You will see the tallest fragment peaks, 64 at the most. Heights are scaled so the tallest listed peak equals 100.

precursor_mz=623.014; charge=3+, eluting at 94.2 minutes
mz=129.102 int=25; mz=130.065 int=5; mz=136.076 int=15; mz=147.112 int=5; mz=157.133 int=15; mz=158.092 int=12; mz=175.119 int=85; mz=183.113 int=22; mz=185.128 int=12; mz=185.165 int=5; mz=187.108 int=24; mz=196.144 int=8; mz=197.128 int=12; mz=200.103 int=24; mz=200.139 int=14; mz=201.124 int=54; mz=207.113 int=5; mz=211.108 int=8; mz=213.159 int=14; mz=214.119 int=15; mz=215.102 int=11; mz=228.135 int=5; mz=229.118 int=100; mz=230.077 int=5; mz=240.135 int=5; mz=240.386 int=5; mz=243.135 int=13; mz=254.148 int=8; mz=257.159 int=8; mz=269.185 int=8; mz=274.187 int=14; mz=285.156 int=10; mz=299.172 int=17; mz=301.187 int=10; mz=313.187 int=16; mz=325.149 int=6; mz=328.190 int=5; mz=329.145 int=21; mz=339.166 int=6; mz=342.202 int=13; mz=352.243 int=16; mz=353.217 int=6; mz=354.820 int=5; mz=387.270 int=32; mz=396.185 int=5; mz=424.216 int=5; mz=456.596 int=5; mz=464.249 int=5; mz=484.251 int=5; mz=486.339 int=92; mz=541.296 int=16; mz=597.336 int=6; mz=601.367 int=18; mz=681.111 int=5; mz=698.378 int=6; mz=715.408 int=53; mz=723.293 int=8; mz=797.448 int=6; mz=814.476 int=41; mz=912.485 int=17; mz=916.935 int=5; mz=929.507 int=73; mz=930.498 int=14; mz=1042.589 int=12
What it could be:
#1 VEIAQVNAIDVNDVLVR, confident, 99%
PTMs: none | Molecular formula: C81H139N23O27 | Monoisotopic mass: 1866.0211 Da | Intensity explained: 79% | Backbone bonds with an ion: 12 of 16 | From protein: Probable manganese-dependent inorganic pyrophosphatase (ppaC, A0A0B6AIG3) | Location: 214-230 | Species: Priestia megaterium
Marked peaks: y1 (175.119) | y2 (274.187) | y3 (387.270) | y4 (486.339) | y5 (601.367) | y5^2 (301.187) | y6 (715.408) | y7 (814.476) | y8 (929.507) | y9 (1042.589) | b2 (229.118) | b3 (342.202) | b5 (541.296) | y1-17 (158.092) | y2-17 (257.159) | y6-17 (698.378) | y7-17 (797.448) | y8-17 (912.485) | b2-18 (211.108) | a2 (201.124) | int(IA-28) (157.133) | int(IA) (185.128) | int(VL-28) (185.165) | int(DV-28) (187.108) | int(AQ) (200.103) | int(QV-28) (200.139) | int(VL) (213.159) | int(VN) (214.119) | int(DV) (215.102) | int(QV) (228.135) | int(ND) (230.077) | int(EI) (243.135) | int(VNA) (285.156) | int(AQV) (299.172) | int(IAQ) (313.187) | int(DVN) (329.145)

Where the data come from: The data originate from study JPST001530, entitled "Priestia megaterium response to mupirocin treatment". Organism(s): Priestia megaterium NBRC 15308 = ATCC 14581. Recorded for this sample: strain: NBRC 15308 (ATCC 14581). Digestion enzyme: trypsin. Instrument for these spectra: Q Exactive.